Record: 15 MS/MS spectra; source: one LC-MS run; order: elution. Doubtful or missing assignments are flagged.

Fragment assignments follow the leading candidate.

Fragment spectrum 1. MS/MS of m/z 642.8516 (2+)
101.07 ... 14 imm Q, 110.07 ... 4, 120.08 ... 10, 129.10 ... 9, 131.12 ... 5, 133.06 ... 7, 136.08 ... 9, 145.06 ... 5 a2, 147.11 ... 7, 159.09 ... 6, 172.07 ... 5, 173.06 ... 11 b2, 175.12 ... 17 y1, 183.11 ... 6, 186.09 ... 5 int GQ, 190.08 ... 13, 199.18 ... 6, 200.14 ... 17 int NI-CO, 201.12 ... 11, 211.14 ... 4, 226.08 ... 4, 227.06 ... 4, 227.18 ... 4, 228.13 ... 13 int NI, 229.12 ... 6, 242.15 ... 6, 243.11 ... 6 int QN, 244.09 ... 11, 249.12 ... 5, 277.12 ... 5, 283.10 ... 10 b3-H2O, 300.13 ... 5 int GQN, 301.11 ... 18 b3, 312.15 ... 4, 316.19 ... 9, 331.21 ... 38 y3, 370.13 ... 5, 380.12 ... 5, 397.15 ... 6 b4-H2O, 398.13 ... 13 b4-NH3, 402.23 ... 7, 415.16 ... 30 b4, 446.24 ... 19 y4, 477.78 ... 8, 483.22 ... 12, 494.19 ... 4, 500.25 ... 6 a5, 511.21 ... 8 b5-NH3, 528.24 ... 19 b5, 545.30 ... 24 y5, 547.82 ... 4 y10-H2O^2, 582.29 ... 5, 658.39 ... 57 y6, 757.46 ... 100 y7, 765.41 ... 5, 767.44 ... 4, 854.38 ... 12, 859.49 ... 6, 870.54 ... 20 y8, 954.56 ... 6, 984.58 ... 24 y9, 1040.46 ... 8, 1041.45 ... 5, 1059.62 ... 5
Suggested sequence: N[Deamidated]GQNIVLVDGVR
Posterior probability: 95%

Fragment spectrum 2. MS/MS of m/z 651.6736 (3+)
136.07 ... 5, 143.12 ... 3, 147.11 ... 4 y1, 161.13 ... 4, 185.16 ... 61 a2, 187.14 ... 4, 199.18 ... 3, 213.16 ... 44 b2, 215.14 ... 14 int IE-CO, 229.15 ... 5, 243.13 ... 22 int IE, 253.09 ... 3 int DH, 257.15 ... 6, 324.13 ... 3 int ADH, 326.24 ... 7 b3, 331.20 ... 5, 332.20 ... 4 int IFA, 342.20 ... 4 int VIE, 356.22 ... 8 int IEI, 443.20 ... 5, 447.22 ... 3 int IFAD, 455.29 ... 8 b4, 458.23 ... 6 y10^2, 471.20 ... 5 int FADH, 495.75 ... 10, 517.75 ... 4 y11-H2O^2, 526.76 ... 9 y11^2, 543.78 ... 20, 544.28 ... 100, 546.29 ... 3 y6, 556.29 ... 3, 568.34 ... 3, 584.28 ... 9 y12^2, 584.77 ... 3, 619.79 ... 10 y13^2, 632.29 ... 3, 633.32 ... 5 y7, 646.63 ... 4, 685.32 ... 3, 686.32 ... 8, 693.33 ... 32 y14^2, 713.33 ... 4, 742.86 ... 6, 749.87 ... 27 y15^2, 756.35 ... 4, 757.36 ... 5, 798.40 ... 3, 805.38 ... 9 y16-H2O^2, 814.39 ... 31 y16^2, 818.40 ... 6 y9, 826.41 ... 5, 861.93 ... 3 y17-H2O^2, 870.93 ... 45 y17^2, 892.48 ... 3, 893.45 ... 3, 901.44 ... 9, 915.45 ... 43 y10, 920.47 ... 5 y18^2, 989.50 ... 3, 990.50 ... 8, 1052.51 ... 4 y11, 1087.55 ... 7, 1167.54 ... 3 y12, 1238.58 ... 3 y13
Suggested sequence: LVIEIFADHPGQSGGAAE[Methyl]K
Posterior probability: 65%
Next best: LVIEIFADHPGQSGGAAEK[Methyl] 20%
The doubt is over which residue is modified.

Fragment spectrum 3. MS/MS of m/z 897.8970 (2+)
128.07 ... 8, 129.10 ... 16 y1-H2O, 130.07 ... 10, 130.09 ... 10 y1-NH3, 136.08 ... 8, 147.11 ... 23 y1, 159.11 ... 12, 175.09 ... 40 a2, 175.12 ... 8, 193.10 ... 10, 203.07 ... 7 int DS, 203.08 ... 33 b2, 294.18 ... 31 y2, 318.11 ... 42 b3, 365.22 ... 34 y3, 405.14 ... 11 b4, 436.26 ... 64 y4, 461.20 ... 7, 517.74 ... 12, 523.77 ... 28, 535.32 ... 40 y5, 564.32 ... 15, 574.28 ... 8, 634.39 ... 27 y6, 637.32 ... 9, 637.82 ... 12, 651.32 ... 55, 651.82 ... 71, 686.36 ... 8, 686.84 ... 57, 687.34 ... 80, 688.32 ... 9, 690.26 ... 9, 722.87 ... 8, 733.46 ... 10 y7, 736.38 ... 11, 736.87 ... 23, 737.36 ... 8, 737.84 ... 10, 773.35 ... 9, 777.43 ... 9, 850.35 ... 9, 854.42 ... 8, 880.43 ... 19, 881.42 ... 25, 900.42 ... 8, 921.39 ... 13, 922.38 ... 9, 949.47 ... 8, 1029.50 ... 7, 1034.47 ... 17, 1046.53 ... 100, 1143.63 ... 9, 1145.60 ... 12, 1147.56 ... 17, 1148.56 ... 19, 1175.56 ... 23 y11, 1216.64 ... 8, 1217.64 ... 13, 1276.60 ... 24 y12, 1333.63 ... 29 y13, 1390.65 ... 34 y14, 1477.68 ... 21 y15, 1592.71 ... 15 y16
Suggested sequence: MADSGGTD[Dehydrated]DDDVVVAAFK
Posterior probability: 20%
Next best: MADSGGTDD[Dehydrated]DDVVVAAFK 20%; MADSGGTDDD[Dehydrated]DVVVAAFK 20%; MADSGGTDDDD[Dehydrated]VVVAAFK 20%
The doubt is over which residue is modified.

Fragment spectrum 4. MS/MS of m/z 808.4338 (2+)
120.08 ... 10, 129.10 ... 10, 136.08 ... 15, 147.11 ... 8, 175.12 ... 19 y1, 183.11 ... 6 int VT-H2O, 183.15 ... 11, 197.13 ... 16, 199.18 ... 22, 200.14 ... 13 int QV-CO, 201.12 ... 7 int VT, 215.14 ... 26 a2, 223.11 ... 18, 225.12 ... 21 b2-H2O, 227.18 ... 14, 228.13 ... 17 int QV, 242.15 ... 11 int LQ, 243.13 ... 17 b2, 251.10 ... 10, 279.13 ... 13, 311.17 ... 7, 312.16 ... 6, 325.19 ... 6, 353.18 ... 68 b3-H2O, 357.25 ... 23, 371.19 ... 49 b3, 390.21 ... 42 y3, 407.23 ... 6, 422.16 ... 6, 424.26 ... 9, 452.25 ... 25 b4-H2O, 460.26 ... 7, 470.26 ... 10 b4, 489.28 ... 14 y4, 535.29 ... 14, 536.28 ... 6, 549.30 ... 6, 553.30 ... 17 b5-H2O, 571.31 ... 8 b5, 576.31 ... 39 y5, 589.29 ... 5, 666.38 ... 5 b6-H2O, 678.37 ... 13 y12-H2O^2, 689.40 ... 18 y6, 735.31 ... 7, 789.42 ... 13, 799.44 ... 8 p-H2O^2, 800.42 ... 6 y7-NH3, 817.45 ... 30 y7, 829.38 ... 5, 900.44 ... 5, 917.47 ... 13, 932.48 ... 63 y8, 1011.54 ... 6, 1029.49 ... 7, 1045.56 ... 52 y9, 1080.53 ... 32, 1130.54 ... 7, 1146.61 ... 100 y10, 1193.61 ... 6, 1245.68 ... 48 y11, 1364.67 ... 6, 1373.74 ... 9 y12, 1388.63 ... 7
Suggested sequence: Q[Deamidated]LQVTLDQLSVSQR
Posterior probability: 99%

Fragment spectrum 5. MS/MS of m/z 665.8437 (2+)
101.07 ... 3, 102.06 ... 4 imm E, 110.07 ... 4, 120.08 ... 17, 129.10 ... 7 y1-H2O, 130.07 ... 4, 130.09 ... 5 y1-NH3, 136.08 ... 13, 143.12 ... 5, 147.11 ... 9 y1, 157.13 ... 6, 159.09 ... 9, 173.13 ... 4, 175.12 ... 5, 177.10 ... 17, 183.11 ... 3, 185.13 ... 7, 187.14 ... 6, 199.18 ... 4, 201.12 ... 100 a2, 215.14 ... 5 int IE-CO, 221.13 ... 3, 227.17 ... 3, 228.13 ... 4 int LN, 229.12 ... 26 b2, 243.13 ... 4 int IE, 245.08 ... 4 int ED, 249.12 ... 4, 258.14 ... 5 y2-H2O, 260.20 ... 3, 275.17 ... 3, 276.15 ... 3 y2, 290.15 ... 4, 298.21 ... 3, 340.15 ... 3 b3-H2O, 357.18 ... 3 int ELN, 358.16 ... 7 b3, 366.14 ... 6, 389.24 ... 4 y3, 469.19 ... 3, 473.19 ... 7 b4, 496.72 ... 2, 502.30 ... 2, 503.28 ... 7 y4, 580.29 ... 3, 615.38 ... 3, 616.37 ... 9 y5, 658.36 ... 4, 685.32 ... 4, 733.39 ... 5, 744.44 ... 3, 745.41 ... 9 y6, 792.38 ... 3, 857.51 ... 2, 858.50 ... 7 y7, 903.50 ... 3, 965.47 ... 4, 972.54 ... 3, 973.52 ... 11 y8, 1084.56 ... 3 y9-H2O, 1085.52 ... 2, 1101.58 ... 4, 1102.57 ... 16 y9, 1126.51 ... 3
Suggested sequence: DIEDLELNLQ[Deamidated]K
Posterior probability: 90%

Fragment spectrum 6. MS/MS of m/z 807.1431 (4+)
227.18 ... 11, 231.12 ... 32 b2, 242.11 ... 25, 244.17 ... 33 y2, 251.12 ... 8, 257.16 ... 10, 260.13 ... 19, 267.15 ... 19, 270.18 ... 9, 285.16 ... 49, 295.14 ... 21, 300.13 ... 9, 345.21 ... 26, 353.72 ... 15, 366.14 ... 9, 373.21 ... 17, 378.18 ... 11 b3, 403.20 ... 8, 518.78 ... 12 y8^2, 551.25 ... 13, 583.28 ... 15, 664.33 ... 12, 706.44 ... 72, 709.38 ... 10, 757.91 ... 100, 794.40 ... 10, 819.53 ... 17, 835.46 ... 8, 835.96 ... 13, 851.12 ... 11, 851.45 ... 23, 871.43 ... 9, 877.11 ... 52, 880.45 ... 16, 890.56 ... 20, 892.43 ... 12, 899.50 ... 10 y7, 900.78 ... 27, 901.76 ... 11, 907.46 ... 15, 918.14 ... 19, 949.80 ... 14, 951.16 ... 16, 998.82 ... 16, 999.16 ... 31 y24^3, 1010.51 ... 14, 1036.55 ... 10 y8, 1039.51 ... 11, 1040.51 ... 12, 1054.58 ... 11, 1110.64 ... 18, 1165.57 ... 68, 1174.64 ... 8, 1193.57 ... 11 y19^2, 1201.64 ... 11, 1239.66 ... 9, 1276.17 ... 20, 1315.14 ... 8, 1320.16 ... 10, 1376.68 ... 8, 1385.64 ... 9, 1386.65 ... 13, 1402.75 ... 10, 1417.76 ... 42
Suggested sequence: VMFFAPFEHQQ[Deamidated]YISGYDKHWELNLPK
Posterior probability: 25%
Next best: VMFFAPFEHQ[Deamidated]QYISGYDKHWELNLPK 20%; VMFFAPFEHQQYISGYDKHWELNLPK isolated at M+1 15%

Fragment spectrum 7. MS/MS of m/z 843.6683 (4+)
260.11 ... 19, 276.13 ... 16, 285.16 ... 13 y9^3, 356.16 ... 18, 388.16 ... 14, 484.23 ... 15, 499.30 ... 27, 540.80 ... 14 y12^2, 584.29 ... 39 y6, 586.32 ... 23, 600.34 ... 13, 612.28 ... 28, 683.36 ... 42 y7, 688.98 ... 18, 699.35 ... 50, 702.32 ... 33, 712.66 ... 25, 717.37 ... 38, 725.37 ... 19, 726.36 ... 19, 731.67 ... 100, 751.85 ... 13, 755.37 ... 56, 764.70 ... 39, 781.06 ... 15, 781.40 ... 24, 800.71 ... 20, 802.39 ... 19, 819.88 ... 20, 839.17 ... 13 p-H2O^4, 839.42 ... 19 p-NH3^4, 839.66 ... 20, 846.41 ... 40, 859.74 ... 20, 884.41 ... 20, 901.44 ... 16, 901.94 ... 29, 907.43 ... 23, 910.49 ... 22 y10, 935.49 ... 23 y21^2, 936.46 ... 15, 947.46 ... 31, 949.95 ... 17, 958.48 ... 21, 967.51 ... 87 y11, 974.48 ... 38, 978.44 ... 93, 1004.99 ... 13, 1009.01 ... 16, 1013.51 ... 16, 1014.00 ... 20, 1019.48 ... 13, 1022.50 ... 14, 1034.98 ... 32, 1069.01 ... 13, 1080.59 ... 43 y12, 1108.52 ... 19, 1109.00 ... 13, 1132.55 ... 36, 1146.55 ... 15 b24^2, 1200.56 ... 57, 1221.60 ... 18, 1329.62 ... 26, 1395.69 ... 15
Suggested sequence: GALEGALGGQWIPDVPVDGHGAGVIGGGIVGHGSAR + a calcium ion in place of two protons (+37.947 Da) (site open)
Posterior probability: 40%

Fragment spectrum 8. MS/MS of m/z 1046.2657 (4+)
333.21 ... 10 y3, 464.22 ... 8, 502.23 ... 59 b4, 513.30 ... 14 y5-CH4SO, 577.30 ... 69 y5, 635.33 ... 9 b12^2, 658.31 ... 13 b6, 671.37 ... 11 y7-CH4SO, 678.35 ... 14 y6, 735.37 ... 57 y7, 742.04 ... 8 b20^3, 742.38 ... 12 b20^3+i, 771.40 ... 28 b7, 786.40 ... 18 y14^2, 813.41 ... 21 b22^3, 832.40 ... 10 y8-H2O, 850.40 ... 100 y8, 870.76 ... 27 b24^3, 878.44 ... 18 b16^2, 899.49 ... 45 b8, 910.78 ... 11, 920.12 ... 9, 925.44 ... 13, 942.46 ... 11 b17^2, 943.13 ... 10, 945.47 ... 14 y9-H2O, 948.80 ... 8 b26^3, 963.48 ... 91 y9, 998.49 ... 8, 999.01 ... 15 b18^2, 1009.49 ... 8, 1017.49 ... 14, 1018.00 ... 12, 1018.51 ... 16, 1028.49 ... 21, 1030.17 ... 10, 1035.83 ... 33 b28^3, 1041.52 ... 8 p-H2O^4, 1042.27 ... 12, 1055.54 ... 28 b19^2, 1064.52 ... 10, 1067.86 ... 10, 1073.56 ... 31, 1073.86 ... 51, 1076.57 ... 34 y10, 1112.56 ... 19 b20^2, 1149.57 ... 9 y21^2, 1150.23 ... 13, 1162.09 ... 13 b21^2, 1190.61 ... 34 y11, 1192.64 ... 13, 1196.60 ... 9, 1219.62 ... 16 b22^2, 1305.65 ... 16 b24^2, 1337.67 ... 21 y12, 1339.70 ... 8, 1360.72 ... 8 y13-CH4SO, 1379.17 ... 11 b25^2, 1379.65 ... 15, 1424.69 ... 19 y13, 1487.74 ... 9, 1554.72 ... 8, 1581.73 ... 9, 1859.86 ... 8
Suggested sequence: RTEN[Deamidated]GVLKPGTDKENDQLLNVDGDFSFNLLDGTPM[Oxidation]SVK isolated at M+1
Posterior probability: 90%

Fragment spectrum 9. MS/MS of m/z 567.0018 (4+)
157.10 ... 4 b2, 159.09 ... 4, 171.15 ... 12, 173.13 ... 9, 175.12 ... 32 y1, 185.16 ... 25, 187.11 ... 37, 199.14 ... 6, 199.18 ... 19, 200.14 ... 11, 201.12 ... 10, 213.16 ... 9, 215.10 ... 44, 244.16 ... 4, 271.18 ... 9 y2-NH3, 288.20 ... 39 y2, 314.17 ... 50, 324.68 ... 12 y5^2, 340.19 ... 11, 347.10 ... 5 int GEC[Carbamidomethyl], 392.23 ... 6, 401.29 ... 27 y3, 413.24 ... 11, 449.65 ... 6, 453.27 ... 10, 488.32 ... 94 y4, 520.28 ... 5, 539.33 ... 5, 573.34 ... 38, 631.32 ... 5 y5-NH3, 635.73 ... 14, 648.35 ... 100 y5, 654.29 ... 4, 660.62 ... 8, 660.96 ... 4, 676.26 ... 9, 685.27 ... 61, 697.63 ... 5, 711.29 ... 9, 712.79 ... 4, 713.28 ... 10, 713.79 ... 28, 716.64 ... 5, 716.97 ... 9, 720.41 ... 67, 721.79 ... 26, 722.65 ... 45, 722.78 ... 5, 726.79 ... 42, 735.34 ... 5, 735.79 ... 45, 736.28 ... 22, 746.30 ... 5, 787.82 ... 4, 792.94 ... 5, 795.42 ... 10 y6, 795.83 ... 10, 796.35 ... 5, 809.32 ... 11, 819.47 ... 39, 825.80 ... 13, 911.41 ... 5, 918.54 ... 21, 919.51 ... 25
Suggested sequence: VGEC[Carbamidomethyl]VEAVDLGSDTFC[Carbamidomethyl]SLIR plus a calcium ion in place of two protons (+37.947 Da), site not determined
Posterior probability: 40%

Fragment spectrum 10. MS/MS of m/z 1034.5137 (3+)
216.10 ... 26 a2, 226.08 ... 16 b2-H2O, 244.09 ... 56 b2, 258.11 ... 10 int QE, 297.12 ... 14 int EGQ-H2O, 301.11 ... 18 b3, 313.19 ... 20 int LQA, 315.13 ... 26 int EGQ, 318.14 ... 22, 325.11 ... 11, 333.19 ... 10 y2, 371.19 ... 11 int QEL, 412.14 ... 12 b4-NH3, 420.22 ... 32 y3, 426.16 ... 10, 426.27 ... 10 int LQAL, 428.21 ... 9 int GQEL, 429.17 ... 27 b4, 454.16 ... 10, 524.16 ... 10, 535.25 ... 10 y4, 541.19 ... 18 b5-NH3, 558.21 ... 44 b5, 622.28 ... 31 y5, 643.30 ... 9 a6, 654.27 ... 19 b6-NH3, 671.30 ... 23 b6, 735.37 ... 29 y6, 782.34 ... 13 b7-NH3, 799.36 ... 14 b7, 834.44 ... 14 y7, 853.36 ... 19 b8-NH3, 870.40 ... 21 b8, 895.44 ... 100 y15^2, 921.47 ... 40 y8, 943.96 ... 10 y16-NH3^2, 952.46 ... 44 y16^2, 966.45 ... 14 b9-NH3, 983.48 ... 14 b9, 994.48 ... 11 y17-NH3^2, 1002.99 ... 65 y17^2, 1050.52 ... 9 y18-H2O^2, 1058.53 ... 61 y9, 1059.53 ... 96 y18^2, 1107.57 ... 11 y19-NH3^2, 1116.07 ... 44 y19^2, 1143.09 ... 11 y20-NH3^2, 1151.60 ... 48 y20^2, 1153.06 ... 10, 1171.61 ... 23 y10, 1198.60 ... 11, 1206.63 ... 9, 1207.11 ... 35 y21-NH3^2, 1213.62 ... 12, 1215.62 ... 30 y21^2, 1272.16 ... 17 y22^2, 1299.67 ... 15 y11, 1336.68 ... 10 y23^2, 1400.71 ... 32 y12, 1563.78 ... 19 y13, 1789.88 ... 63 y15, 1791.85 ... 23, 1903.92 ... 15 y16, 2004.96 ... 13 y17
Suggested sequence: NEGQELQALLTNPEYTQIHSVLSDSWK isolated at M+1
Posterior probability: 99%

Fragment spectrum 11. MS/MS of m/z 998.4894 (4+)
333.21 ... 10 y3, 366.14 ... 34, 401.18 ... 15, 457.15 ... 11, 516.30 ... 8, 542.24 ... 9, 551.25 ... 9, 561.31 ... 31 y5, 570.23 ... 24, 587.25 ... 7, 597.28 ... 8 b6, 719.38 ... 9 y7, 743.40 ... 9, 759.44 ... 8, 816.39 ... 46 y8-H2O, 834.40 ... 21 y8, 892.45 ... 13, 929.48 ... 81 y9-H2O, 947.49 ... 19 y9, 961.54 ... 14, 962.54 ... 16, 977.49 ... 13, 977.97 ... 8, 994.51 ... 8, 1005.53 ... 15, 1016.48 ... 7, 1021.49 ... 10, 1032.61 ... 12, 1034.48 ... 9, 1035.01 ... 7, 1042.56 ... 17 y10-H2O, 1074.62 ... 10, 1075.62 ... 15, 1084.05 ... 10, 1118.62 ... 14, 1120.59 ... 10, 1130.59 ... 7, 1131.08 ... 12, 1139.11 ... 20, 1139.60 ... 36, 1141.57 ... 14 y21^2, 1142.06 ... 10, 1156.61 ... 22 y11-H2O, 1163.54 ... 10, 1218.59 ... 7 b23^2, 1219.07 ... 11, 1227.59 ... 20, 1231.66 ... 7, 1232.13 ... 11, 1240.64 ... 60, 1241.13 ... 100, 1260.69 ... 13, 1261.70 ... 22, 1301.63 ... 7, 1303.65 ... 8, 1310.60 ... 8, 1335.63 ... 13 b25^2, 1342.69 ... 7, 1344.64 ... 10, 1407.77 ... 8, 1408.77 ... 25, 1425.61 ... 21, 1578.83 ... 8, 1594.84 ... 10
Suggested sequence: TEN[Ammonia-loss]GVLKPGTDKENDQLLNVDGDFSFNLLDGTPMSVK
Posterior probability: 20%
Next best: TENGVLKPGTDKEN[Ammonia-loss]DQLLNVDGDFSFNLLDGTPMSVK 5%; TENGVLKPGTDKENDQ[Ammonia-loss]LLNVDGDFSFNLLDGTPMSVK 5%
The doubt is over which residue is modified.

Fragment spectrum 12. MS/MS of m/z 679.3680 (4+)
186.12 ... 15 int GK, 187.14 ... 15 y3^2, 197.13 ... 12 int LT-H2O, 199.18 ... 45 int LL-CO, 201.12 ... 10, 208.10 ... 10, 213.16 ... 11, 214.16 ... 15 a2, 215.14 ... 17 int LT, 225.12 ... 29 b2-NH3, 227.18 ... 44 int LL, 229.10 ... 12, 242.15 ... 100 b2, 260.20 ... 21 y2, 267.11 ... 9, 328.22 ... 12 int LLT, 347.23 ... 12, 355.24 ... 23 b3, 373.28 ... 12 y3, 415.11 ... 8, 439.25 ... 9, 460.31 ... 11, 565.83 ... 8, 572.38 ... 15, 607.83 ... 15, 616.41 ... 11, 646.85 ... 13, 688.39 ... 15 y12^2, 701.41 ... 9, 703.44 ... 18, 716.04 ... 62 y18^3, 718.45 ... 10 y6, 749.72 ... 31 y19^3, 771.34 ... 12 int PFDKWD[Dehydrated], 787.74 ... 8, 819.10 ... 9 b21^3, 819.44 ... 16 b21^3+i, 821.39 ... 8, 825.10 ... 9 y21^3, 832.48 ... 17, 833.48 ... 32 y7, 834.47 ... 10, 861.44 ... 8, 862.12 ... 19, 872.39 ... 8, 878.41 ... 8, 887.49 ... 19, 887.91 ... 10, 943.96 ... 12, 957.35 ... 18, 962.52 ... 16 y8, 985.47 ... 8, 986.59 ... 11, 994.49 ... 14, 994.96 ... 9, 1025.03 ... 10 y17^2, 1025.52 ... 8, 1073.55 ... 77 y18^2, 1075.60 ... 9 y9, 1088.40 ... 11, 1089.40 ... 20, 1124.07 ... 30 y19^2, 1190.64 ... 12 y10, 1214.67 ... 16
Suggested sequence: LQLLTPFDKWD[Dehydrated]GKDLEDMTILIK
Posterior probability: 45%
Next best: LQLLTPFD[Dehydrated]KWDGKDLEDMTILIK 40%
The doubt is over which residue is modified.

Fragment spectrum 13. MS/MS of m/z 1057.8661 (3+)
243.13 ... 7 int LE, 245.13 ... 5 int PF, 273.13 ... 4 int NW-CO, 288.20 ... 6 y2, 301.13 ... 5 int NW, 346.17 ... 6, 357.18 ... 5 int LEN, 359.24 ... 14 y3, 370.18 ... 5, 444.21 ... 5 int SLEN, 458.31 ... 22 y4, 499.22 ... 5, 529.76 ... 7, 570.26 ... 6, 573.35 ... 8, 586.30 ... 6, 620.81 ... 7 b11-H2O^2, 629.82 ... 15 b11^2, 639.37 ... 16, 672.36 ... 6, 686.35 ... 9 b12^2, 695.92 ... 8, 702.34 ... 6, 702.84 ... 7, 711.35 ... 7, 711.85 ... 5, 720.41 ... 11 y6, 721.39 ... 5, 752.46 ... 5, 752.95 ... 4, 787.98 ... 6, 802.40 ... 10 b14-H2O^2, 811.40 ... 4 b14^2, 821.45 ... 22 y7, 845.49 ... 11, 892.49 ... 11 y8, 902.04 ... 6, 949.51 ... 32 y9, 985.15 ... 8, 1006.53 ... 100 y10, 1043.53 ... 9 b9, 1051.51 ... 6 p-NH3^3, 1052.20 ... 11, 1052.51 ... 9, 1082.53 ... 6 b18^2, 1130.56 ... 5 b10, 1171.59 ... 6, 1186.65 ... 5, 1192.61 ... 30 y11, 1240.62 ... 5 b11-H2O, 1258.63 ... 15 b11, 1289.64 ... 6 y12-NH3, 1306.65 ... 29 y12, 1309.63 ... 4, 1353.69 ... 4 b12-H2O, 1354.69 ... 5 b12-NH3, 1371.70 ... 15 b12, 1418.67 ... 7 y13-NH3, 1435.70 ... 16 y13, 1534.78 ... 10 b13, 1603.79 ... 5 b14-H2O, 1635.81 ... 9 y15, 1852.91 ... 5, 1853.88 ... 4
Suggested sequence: ISPFVTHNFSQLYSLENWGGATFDVALR isolated at M+2
Posterior probability: 99%

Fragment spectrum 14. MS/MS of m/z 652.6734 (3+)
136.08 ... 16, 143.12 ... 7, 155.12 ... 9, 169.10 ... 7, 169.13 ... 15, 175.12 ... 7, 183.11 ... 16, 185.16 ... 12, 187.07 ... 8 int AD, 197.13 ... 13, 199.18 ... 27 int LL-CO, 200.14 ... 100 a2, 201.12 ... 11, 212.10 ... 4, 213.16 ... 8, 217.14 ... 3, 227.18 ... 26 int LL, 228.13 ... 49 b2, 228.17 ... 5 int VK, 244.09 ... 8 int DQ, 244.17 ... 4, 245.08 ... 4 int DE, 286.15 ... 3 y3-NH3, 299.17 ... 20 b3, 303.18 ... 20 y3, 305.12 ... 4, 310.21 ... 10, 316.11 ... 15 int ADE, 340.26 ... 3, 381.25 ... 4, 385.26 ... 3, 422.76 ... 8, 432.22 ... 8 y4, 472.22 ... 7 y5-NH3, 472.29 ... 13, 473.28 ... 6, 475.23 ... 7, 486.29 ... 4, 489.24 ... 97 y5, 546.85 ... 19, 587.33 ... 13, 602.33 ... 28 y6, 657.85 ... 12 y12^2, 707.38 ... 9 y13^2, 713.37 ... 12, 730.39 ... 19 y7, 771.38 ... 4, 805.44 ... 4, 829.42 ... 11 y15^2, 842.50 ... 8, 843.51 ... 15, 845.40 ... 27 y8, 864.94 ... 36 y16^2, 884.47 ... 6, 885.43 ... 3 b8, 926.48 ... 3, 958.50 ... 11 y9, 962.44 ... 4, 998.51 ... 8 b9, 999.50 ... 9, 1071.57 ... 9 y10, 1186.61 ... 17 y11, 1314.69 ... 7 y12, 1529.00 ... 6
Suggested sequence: NLADEVKDLLDQIGEGGR[Methyl]
Posterior probability: 40%
Next best: NLADEVKDLLDQIGE[Methyl]GGR 15%
The doubt is over which residue is modified.

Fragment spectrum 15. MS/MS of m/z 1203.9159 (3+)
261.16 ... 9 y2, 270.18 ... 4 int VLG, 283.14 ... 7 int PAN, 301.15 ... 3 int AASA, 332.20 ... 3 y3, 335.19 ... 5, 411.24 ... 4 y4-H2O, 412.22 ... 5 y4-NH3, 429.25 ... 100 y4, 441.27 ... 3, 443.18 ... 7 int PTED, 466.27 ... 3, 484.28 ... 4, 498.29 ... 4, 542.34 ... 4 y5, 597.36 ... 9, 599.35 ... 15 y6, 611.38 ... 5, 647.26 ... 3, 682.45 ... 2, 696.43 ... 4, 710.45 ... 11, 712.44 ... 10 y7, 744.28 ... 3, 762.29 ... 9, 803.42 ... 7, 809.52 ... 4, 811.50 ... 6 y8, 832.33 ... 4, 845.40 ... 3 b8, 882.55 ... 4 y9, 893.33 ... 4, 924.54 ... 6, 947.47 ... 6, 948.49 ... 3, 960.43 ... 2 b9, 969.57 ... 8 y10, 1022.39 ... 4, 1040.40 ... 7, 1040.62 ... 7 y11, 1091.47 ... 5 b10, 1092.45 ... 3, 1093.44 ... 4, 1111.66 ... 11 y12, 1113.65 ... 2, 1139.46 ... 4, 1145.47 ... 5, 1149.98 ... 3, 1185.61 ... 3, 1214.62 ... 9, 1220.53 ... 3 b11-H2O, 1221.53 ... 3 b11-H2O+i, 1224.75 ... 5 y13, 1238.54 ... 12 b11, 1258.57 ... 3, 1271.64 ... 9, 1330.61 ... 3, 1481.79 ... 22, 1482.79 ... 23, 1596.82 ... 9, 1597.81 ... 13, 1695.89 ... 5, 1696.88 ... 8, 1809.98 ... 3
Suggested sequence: VVPTEDGFDMFPSSQWMDANQLAASAVLGIPANK isolated at M+3
Posterior probability: 75%
Next best: VVPTEDGFDMFPSSQWMDAN[Deamidated]QLAASAVLGIPANK isolated at M+2 10%
A deamidated peptide is hard to tell from a heavier isotope of the unmodified one.

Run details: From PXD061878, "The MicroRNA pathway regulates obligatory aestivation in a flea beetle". Origin (species): Psylliodes chrysocephalus. The sample: material: whole body, adult females (pool of 4). Proteolysis: trypsin. Run on Q Exactive, fragmented with HCD.